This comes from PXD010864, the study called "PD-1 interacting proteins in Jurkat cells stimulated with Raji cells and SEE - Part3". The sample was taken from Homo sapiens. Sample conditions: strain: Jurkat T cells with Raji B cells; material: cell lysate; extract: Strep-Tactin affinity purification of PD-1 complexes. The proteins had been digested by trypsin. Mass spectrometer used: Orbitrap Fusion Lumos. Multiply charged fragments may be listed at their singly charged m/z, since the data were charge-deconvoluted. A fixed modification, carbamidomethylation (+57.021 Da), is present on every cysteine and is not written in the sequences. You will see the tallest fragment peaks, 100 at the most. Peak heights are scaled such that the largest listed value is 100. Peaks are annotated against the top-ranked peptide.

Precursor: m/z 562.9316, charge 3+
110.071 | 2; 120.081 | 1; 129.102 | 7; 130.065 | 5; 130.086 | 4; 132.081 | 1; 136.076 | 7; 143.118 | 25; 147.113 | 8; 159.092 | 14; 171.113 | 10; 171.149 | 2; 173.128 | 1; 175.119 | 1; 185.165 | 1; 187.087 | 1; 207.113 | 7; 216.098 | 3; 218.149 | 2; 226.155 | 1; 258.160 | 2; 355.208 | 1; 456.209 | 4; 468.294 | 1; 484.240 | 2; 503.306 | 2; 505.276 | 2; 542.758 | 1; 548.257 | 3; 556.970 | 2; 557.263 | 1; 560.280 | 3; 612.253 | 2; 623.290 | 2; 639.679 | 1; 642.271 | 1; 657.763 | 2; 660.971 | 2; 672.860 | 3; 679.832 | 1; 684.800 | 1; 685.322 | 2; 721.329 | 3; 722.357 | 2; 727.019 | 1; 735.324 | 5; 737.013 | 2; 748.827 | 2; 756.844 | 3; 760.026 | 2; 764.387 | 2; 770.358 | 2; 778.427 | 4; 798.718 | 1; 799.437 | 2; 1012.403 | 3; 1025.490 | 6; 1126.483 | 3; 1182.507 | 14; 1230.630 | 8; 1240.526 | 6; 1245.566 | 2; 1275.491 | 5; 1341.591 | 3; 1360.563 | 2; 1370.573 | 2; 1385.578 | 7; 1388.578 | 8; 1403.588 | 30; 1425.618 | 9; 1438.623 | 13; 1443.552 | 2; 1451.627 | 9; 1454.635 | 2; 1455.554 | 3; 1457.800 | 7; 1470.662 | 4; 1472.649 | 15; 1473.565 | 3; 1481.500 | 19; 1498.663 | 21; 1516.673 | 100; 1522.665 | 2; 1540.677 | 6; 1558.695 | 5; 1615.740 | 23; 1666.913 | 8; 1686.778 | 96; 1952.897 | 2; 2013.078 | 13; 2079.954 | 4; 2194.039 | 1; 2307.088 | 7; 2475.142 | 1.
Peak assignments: {"y1": 147.113, "y2": 218.149, "y4": 505.276, "y10": 1126.483, "y11": 1240.526, "y12": 1403.588, "y13": 1516.673, "y14": 1615.740, "b2": 171.113, "b11": 1182.507, "b14": 1540.677, "y1-18": 129.102, "y1-17": 130.086, "y9-17": 1012.403, "y11-17(2+)": 612.253, "y12-18": 1385.578, "y13-18": 1498.663, "b13-18": 1451.627, "b14-18": 1522.665, "a2": 143.118, "precursor": 1686.778, "Y immonium": 136.076, "W immonium": 159.092}
Top candidate: AVIYNPATQADWTAK and a calcium ion in place of two protons (+37.947 Da), position not fixed by the fragments, 0.90
Taxon: Homo sapiens